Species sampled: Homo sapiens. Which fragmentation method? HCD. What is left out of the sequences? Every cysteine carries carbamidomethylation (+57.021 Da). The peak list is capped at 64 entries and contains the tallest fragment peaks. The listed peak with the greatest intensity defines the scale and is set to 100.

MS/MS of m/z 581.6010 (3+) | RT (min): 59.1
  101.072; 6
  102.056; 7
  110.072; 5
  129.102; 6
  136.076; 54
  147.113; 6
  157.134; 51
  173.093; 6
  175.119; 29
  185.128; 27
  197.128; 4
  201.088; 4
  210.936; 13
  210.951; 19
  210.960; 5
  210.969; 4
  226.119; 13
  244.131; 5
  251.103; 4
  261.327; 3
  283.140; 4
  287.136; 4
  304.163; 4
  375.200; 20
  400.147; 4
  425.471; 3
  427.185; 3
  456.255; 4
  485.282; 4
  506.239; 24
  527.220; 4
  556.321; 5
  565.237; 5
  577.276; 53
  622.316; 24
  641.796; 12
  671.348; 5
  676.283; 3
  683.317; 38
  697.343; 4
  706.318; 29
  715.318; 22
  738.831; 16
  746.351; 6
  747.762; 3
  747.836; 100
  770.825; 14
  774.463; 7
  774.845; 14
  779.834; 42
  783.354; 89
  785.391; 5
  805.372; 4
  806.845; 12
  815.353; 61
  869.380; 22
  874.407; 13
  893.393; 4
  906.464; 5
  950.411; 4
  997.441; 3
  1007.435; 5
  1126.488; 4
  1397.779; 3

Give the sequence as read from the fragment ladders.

Since the precursor at m/z 581.6010 has charge 3+, its neutral mass is 1741.781 Da.

y series, C-terminal end first, starting from the mass of water plus a proton (19.018):
y1 175.119: +156.101 = R
y2 304.163: +129.044 = E
y3 375.200: +71.037 = A
y4 506.239: +131.039 = M
y5 577.276: +71.037 = A
y6 706.318: +129.042 = E
y7 869.380: +163.062 = Y
y8 997.441: +128.061 = Q
y9 1126.488: +129.047 = E
From the last y ion to the intact peptide (MH+): 616.30 = an unassigned stretch

The b ions, taken from the N-terminus, build up from a proton (1.007):
b2 185.128: +184.121 = tentatively A + L/I, order unknown
b 746.351: +561.223 = an unassigned stretch
b 874.407: +128.056 = Q

Given the precursor mass, the b ion at 185.128 and the y ion at 1126.488 break bonds that are 432.18 apart: an unassigned stretch

Together the steps give <gap 184.121><gap 432.18>EQYEAMAER, with each open stretch written as its mass.

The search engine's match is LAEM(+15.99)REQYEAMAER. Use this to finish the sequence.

LA weighs 184.121, for the gap of 184.121.
EM(+15.99)R weighs 432.179, for the gap of 432.18.
The whole peptide comes to 1741.776 Da, against 1741.781 measured.

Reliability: confident, 99%
Peak assignments:
* 175.119 = y1+
* 304.163 = y2+
* 375.200 = y3+
* 506.239 = y4+
* 577.276 = y5+
* 706.318 = y6+
* 869.380 = y7+
* 997.441 = y8+
* 1126.488 = y9+
* 641.796 = y10++
* 715.318 = y11++
* 779.834 = y12++
* 815.353 = y13++
* 185.128 = b2+
* 746.351 = b6+
* 874.407 = b7+
* 287.136 = y2-NH3+
* 683.317 = y11-CH4SO++
* 747.836 = y12-CH4SO++
* 770.825 = y12-H2O++
* 783.354 = y13-CH4SO++
* 806.845 = y13-NH3++
* 676.283 = b11-NH3++
* 157.134 = a2+
* 173.093 = internal AE-CO
* 201.088 = internal AE
* 101.072 = immonium Q
* 102.056 = immonium E
* 136.076 = immonium Y